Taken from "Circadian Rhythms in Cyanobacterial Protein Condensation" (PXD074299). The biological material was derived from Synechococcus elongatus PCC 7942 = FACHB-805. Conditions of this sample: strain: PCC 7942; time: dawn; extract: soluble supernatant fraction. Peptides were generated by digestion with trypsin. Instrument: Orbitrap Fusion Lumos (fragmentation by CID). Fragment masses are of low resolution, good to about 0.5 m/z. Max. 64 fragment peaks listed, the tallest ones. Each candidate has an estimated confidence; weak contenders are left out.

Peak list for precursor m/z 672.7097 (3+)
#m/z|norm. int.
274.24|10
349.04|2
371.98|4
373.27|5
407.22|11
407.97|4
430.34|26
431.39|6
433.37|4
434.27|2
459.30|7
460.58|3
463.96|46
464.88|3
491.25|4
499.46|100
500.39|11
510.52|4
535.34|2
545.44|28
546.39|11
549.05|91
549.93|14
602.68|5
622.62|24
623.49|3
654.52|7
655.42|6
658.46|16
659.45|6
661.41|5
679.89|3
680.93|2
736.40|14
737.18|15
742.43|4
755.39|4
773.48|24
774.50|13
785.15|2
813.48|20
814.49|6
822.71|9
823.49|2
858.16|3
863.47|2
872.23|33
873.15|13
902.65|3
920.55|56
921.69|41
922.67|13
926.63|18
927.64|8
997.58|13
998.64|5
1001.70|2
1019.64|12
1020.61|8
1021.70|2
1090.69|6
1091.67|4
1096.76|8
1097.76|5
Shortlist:
#1 (+229.16)-TQPWAIAVFDIDGVVR: 99%
PTMs: a TMT 6/10/11-plex tag on the N-terminus; Formula: C91[13C]4H147N22[15N]O25; Bond coverage: 12 of 15; Neutral mass: 2015.107 Da; Residues the ladder does not order: T1-Q2, P3-W4, V15-R16
Labelled peaks: y2 274.24, y3 373.27, y4 430.34, b2 459.30, b6++ 463.96, b7++ 499.46, y9++ 510.52, y5 545.44, y5 isotope 546.39, b8++ 549.05, b9++ 622.62, y6 658.46, y6 isotope 659.45, b10++ 679.89, b11++ 736.40, b4 742.43, y7-H2O 755.39, y7 773.48, y7 isotope 774.50, b5 813.48, b5 isotope 814.49, b13++ 822.71, b14++ 872.23, y8 920.55, b6 926.63, b6 isotope 927.64, b7 997.58, b7 isotope 998.64, y9 1019.64, y9 isotope 1020.61, y10 1090.69, y10 isotope 1091.67, b8 1096.76, b8 isotope 1097.76